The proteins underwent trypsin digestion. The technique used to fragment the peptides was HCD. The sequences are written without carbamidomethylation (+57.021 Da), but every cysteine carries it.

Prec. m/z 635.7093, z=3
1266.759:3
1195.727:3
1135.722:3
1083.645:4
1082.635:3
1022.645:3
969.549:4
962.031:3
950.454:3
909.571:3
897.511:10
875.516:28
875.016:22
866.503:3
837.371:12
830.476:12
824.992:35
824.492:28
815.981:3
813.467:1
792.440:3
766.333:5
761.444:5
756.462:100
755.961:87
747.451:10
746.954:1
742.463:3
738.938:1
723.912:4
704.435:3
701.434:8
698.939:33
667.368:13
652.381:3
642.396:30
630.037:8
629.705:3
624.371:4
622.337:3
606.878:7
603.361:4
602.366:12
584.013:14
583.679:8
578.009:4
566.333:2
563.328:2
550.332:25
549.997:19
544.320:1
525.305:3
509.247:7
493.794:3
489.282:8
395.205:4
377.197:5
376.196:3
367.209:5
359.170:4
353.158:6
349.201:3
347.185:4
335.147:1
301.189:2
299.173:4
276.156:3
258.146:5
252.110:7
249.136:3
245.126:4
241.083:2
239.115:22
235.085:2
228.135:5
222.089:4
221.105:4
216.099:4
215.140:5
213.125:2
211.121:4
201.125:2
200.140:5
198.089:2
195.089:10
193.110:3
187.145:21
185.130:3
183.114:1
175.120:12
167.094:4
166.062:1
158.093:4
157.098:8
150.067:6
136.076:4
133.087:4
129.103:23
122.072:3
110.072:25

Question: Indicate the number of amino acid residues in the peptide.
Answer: The peptide has 17 residues.

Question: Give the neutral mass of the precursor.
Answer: 1904.106 Da, calculated as (m/z − 1.00728) × 3.

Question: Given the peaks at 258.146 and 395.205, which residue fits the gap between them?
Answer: Spacing 137.059 -> histidine (H), residue mass 137.059.

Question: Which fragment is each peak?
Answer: b14-H2O++ at 756.462 | y13++ at 755.961 | y14++ isotope at 824.992 | y12++ at 698.939 | y11++ at 642.396 | y15++ isotope at 875.516 | y14++ at 824.492 | y9++ at 550.332 | imm(H) at 110.072 | a2 at 129.103 | int(TH) at 239.115 | y15++ at 875.016 | y14+++ at 549.997 | y15+++ isotope at 584.013 | y7 at 830.476 | y5 at 602.366 | y1 at 175.120 | y13-NH3++ at 747.451 | y6 at 701.434 | y15+++ at 583.679 | b2 at 157.098 | y4 at 489.282 | parent-NH3+++ at 630.037 | int(HN) at 252.110 | y10++ at 606.878 | b5 at 509.247 | int(THN) at 353.158 | b3 at 258.146 | int(NI-CO) at 200.140 | a4 at 367.209 | int(NI) at 228.135 | b4-H2O at 377.197 | int(TH-CO) at 211.121 | y8-NH3 at 969.549 | int(TH-H2O) at 221.105 | y3-NH3 at 359.170 | y1-NH3 at 158.093 | b4 at 395.205 | y9-NH3 isotope at 1083.645 | y2-NH3 at 245.126 | int(NIA) at 299.173 | y3 at 376.196 | y11-NH3 at 1266.759 | y15-NH3++ at 866.503 | parent-H2O+++ at 629.705 | y14-NH3++ at 815.981 | y9-NH3 at 1082.635 | int(IA) at 185.130 | y8++ at 493.794 | b12++ at 652.381 | b6 at 622.337 | y10-NH3 at 1195.727 | int(VT) at 201.125 | int(VT-H2O) at 183.114 | y13-H2O++ at 746.954 | int(THN-H2O) at 335.147

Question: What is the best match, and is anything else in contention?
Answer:
- GVTHNIALLREVIINSR, probability 0.99